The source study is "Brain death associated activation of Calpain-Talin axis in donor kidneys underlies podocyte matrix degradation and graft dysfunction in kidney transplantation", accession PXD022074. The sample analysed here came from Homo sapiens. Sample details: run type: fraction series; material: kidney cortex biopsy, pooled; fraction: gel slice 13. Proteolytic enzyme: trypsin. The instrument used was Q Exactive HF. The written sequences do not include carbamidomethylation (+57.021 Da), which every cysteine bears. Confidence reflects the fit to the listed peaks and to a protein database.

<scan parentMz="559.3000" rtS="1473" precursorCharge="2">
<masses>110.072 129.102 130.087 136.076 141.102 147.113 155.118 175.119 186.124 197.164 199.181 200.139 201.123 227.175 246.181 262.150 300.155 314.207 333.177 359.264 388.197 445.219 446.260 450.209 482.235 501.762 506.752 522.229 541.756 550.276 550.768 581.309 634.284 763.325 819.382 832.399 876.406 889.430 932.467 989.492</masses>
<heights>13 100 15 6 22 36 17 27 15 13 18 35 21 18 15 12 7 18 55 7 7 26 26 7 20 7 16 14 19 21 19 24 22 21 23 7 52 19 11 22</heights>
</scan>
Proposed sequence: KIIESDQER
Estimated confidence: fairly high
Modified residues: none | Molecular formula: C46H80N14O18 | Monoisotopic mass: 1116.5775 Da | Matched intensity: 17% | Backbone bonds with an ion: 5 of 8 | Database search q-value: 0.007 | Protein: DnaJ homolog subfamily B member 7 (DNAJB7, Q7Z6W7) | Position in protein: 203-211
Ion assignments: y1 +R = 175.119, y5 = 634.284, y6 +E = 763.325, y7 +I = 876.406, y8 +I = 989.492